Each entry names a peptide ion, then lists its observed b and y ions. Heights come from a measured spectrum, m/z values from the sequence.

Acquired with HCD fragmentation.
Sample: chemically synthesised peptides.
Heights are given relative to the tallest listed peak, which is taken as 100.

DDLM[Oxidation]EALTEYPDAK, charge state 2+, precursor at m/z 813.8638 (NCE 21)
147.113	6 y1
218.150	11 y2
231.061	3 b2
333.177	5 y3
344.145	20 b3
430.230	100 y4
491.181	36 b4
593.293	54 y5
620.223	24 b5
642.295	26 y11++
691.260	45 b6
698.837	25 y12++
722.336	32 y6
804.344	40 b7
823.383	83 y7
905.392	14 b8
936.467	54 y8
1007.504	38 y9
1034.435	12 b9
1136.547	38 y10
1197.498	20 b10
1283.582	13 y11
1480.615	2 b13

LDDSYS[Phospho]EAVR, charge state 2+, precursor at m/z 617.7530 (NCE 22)
175.119	68 y1
229.118	100 b2
274.187	27 y2
344.145	46 b3
345.224	53 y3
474.267	47 y4
503.698	55 y8++
561.211	41 y9++
891.361	40 y7
1006.388	92 y8
1060.387	22 b9
1121.415	58 y9

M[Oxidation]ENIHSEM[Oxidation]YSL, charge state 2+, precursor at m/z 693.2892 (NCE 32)
110.071	10 imm(H)
132.102	25 y1
219.134	68 y2
277.085	24 b2
364.655	2 b6++
382.197	5 y3
391.128	15 b3
429.177	40 b7++
502.694	100 b8++
504.212	15 b4
529.233	5 y4
584.226	4 b9++
627.742	6 b10++
641.271	24 b5
728.303	22 b6
857.346	50 b7
882.366	4 y7
1004.381	83 b8
1109.493	4 y9
1167.445	14 b9
1254.477	3 b10

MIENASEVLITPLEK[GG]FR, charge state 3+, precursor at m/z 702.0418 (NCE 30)
175.119	3 y1
245.132	15 b2
322.187	3 y2
374.174	4 b3
403.730	1 y5++
452.256	45 y6++
488.217	2 b4
502.780	17 y7++
559.254	6 b5
564.325	7 y3
646.286	2 b6
665.398	1 y10++
693.368	13 y4
775.329	9 b7
806.452	9 y5
874.398	21 b8
903.505	100 y6
930.497	2 y15++
987.482	13 b9
1004.552	53 y7
1100.566	2 b10
1117.636	23 y8
1230.720	12 y9
1329.789	2 y10
1458.832	1 y11

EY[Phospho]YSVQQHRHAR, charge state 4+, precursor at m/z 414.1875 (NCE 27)
175.119	8 y1
192.111	2 y3++
226.130	1 y5+++
246.156	3 y2
270.162	10 y4++
311.502	5 y7+++
338.691	27 y5++
344.525	9 y8+++
373.536	31 y9+++
383.215	8 y3
402.720	58 y6++
427.890	1 y10+++
466.750	100 y7++
508.900	18 y11+++
516.284	23 y8++
559.800	31 y9++
623.175	1 b4

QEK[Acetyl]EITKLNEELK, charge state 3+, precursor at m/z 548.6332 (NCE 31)
147.113	73 y1
258.108	13 b2
260.197	75 y2
437.256	29 y7++
487.779	74 y8++
544.322	66 y9++
608.843	100 y10++
632.325	65 y5
693.896	85 y11++
745.409	93 y6
749.393	39 b12++
758.417	33 y12++
873.504	30 y7
974.552	41 y8

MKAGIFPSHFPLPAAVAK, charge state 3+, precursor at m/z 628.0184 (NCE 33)
147.113	14 y1
218.150	24 y2
260.143	20 b2
278.676	1 y6++
317.218	8 y3
331.180	15 b3
383.745	4 y8++
388.201	3 b4
388.255	9 y4
457.279	1 y9++
459.293	2 y5
485.252	10 b9++
501.285	5 b5
525.808	7 y10++
556.345	60 y6
558.787	2 b10++
569.324	4 y11++
617.851	24 y12++
648.354	7 b6
663.855	6 b12++
669.429	7 y7
691.385	15 y13++
745.407	1 b7
747.900	6 b14++
766.482	100 y8
776.438	9 y15++
783.419	4 b15++
811.956	28 y16++
832.439	10 b8
876.004	4 y17++
913.551	25 y9
969.497	8 b9
1050.609	6 y10
1116.566	4 b10
1137.641	4 y11
1234.694	17 y12
1326.703	1 b12

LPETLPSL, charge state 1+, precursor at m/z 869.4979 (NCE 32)
211.144	20 b2
219.134	6 y2
316.187	71 y3
340.187	17 b3
429.271	12 y4
441.234	100 b4
554.318	34 b5
738.403	6 b7
756.414	8 y7

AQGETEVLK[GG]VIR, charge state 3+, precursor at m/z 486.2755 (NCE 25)
175.119	25 y1
200.103	50 b2
257.124	2 b3
288.203	26 y2
315.208	16 y4++
371.750	30 y5++
387.271	47 y3
421.285	14 y6++
485.806	8 y7++
536.330	27 y8++
600.851	7 y9++
629.362	100 y10++
693.391	4 y11++
715.326	13 b7
742.493	64 y5
828.410	4 b8
841.562	27 y6
970.604	11 y7
1071.652	9 y8

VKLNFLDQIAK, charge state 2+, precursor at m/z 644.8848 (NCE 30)
147.113	29 y1
218.150	31 y2
331.234	11 y3
455.298	29 b4
459.293	19 y4
479.771	9 b8++
531.303	8 y9++
574.320	27 y5
595.351	61 y10++
602.366	8 b5
687.404	38 y6
715.450	7 b6
834.472	100 y7
958.536	24 b8
1071.620	9 b9
1142.657	11 b10
1189.694	6 y10

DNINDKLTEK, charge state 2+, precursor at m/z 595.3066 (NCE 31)
147.113	31 y1
230.077	100 b2
276.155	12 y2
343.161	15 b3
377.203	25 y3
424.230	7 y7++
457.204	2 b4
480.772	31 y8++
490.287	18 y4
537.793	31 y9++
572.231	5 b5
618.382	21 y5
733.409	23 y6
813.410	9 b7
847.452	89 y7
914.458	6 b8
960.536	27 y8
1043.500	8 b9

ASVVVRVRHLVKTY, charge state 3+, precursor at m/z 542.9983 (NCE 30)
159.076	8 b2
258.145	7 b3
357.213	5 b4
458.772	2 y7++
586.357	21 y9++
635.891	68 y10++
685.425	100 y11++
711.451	2 b7
734.959	34 y12++
778.475	17 y13++
916.536	2 y7

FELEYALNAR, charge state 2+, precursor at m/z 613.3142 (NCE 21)
175.119	3 y1
246.156	6 y2
277.118	100 b2
354.195	1 y6++
360.199	17 y3
390.202	28 b3
473.283	24 y4
475.259	28 y8++
519.245	28 b4
539.780	3 y9++
544.320	42 y5
682.308	11 b5
707.383	76 y6
753.345	9 b6
836.426	56 y7
866.429	5 b7
949.510	93 y8
980.472	2 b8
1078.553	5 y9

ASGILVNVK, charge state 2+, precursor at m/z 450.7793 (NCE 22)
147.113	2 y1
159.076	34 b2
216.098	7 b3
246.181	2 y2
286.692	1 y5++
329.182	18 b4
343.234	5 y6++
360.224	10 y3
371.745	4 y7++
415.261	13 y8++
442.266	21 b5
459.293	31 y4
572.377	100 y5
685.461	12 y6
742.482	78 y7
829.514	13 y8